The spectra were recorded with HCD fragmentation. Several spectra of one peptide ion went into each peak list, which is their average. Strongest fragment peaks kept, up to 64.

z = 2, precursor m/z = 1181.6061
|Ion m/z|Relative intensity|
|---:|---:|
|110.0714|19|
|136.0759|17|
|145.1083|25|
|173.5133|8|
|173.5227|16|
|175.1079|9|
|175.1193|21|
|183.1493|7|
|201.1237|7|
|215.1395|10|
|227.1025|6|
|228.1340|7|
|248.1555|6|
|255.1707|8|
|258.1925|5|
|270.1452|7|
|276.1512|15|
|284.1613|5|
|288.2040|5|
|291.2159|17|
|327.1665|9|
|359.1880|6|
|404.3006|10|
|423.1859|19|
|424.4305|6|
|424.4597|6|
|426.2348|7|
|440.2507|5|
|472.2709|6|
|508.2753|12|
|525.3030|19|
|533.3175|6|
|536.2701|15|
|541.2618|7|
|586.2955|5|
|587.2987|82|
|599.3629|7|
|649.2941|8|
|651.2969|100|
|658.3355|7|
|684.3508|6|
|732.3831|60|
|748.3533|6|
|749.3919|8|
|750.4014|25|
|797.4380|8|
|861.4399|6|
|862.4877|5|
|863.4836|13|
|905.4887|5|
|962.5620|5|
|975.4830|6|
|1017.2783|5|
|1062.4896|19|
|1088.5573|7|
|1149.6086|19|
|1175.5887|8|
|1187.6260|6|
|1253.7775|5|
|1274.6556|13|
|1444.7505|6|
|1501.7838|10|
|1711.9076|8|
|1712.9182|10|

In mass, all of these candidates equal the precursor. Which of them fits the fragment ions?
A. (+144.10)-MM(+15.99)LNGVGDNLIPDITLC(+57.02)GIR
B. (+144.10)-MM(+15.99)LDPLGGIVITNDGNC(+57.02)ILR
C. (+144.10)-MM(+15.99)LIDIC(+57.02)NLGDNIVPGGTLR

B.

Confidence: 0.95
Marked peaks: cleaved tag 145.11 | y1 175.12 | int. IT 215.14 | int. LGG 228.13 | a1 248.16 | b1 276.15 | y2 288.20 | b2-CH4SO 359.19 | b2 423.19 | b3-CH4SO 472.27 | a3 508.28 | b3 536.27 | b4-CH4SO 587.30 | b4 651.30 | y5-NH3 658.34 | b5-CH4SO 684.35 | y6 732.38 | b5 748.35 | b6-CH4SO 797.44 | b6 861.44 | b8 975.48 | y9 1062.49 | b9 1088.56 | prec-CH4SO^2+ 1149.61 | y10 1175.59 | b10 1187.63 | y11 1274.66 | y13 1444.75 | y14 1501.78 | y16 1711.91 | y16 M+1 1712.92